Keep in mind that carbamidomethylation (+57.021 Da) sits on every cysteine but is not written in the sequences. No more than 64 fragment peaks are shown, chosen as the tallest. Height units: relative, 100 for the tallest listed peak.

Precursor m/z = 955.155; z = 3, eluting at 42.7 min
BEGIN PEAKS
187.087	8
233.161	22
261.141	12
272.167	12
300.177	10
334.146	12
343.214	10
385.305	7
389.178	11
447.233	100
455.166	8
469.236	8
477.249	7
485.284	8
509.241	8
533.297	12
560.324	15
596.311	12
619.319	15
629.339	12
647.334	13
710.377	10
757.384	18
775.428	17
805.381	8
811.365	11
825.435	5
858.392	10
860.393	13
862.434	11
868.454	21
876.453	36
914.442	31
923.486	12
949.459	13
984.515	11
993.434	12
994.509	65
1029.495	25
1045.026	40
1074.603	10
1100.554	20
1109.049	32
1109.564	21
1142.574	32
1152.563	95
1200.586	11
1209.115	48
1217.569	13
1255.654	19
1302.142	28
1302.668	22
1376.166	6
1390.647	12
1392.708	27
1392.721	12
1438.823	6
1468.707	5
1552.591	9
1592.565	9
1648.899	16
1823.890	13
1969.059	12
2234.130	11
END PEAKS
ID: LFWLSQTPIEQQHIIDGFSFELSK
P(correct): 99%
Elemental formula: C135H199N31O38
Calculated monoisotopic mass: 2862.4592 Da
Explained intensity: 65%
Bonds covered: 13 of 23
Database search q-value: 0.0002
Observed mass: 2862.443 Da
Residues the ladder does not order: L1-F2, P8-E10, G17-F18, S19-K24
Annotated peaks:
BEGIN PEAKS
187.087	8 [?]
233.161	22 [a2]
261.141	12 [?]
272.167	12 [?]
300.177	10 [?]
334.146	12 [?]
343.214	10 [?]
385.305	7 [?]
389.178	11 [?]
447.233	100 [b3]
455.166	8 [?]
469.236	8 [?]
477.249	7 [?]
485.284	8 [?]
509.241	8 [?]
533.297	12 [?]
560.324	15 [b4]
596.311	12 [?]
619.319	15 [y11-18^2+]
629.339	12 [b5-18]
647.334	13 [b5]
710.377	10 [y6]
757.384	18 [b6-18]
775.428	17 [b6]
805.381	8 [?]
811.365	11 [?]
825.435	5 [?]
858.392	10 [?]
860.393	13 [?]
862.434	11 [?]
868.454	21 [?]
876.453	36 [b7]
914.442	31 [y8]
923.486	12 [?]
949.459	13 [prec-17^3+]
984.515	11 [?]
993.434	12 [?]
994.509	65 [y17^2+]
1029.495	25 [y9]
1045.026	40 [y18^2+]
1074.603	10 [?]
1100.554	20 [y19-17^2+]
1109.049	32 [y19^2+]
1109.564	21 [y19^2+ 13C]
1142.574	32 [y10]
1152.563	95 [y20^2+]
1200.586	11 [y21-17^2+]
1209.115	48 [y21^2+]
1217.569	13 [?]
1255.654	19 [y11]
1302.142	28 [y22^2+]
1302.668	22 [?]
1376.166	6 [?]
1390.647	12 [?]
1392.708	27 [?]
1392.721	12 [y12]
1438.823	6 [?]
1468.707	5 [?]
1552.591	9 [?]
1592.565	9 [?]
1648.899	16 [y14]
1823.890	13 [?]
1969.059	12 [?]
2234.130	11 [?]
END PEAKS

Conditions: This one is from Klebsiella pneumoniae subsp. pneumoniae KP5-1. Proteins reduced with DTT, alkylated with iodoacetamide and digested overnight with trypsin at 37°C; analysed by shotgun LC-MS/MS on a TripleTOF 5600. The proteins underwent trypsin digestion. For these measurements the instrument was TripleTOF 5600.